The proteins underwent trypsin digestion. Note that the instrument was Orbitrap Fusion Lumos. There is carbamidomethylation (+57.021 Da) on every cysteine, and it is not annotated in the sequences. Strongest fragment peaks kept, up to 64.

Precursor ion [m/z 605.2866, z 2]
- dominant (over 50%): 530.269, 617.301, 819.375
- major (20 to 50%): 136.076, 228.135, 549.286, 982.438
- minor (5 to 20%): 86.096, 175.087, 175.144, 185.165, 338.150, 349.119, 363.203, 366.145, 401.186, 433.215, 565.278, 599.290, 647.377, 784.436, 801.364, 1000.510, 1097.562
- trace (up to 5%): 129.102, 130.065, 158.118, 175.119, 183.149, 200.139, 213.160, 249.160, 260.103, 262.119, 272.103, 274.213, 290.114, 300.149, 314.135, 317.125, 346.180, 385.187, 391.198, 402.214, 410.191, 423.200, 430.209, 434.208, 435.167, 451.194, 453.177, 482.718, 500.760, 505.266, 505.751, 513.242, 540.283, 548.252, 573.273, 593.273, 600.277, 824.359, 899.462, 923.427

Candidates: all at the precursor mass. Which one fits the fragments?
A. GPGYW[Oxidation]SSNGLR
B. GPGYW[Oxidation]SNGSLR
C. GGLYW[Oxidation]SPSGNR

C. Match counts for b and y ions: 1 for A, 1 for B and 11 for C.

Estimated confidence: fairly high
Annotated peaks:
mz,ion
175.119,y1
346.180,y3
433.215,y4
530.269,y5
617.301,y6
819.375,y7
410.191,y7^2
982.438,y8
228.135,b3
391.198,b4
593.273,b5
513.242,y5-17
599.290,y6-18
600.277,y6-17
300.149,y6-18^2
801.364,y7-18
401.186,y7-18^2
482.718,y8-18^2
200.139,a3
363.203,a4
565.278,a5
262.119,internal W[Oxidation]S-28
272.103,internal W[Oxidation]S-18
290.114,internal W[Oxidation]S
338.150,internal YW[Oxidation]-28
366.145,internal YW[Oxidation]
435.167,internal YW[Oxidation]S-18
453.177,internal YW[Oxidation]S
86.096,imm(L/I)
136.076,imm(Y)